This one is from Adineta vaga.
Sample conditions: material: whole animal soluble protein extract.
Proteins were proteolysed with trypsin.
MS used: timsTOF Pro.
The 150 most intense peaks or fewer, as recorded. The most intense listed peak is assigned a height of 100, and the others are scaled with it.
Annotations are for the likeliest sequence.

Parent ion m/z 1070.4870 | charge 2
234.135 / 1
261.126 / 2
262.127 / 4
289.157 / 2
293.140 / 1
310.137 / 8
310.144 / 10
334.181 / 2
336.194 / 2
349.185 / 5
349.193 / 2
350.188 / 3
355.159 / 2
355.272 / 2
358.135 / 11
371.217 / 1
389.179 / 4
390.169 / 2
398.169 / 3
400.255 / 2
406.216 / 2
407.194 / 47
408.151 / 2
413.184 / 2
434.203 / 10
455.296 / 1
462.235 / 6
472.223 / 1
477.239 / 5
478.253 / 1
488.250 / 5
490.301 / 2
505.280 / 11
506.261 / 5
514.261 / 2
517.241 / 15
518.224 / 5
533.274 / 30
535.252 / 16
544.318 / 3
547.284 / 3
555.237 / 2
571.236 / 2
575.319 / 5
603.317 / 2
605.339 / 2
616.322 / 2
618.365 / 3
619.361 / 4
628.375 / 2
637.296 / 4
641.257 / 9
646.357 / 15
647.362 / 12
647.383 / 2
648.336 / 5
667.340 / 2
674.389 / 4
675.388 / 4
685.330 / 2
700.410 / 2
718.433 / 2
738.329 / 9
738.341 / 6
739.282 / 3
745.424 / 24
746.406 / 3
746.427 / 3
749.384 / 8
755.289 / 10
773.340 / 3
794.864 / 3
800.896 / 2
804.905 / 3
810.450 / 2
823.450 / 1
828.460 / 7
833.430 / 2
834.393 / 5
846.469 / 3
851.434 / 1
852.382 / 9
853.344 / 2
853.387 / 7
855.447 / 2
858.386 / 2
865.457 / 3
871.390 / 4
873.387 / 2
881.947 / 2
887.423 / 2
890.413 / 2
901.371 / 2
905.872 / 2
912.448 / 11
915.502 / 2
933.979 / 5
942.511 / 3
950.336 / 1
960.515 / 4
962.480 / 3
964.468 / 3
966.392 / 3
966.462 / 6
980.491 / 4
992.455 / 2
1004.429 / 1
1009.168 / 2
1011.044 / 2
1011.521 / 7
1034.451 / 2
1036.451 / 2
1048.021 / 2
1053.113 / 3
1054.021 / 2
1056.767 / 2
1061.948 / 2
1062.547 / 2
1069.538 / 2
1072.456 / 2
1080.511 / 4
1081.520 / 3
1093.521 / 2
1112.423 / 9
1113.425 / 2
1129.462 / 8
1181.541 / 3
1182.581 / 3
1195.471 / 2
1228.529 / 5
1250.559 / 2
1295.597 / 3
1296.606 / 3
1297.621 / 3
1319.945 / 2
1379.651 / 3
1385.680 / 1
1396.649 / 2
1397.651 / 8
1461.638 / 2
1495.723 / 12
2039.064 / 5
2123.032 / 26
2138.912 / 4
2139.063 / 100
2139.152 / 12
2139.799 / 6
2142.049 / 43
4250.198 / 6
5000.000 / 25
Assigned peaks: y2 (310.14), y3 (407.19), y4 (535.25), y5 (648.34), y6 (749.38), y7 (912.45), y8 (1011.52), y11 (1385.68), b3 (358.14), b6 (641.26), b7 (755.29), b9 (966.39), b10 (1129.46), b11 (1228.53), y3-H2O (389.18), y3-NH3 (390.17), y4-H2O (517.24), y4-NH3 (518.22), b10-NH3 (1112.42), internal DQPG (398.17), internal YTIQ (506.26), internal PNYVY (637.30), internal PNYVYT (738.34), b10-NH3 isotope (1113.43)
Call: NDQPGENPNYVYTIQPYQ, confident, 99%
Modifications: none
Formula: C95H134N24O33
Share of listed intensity explained: 24%
Cleavages seen: 11 of 17
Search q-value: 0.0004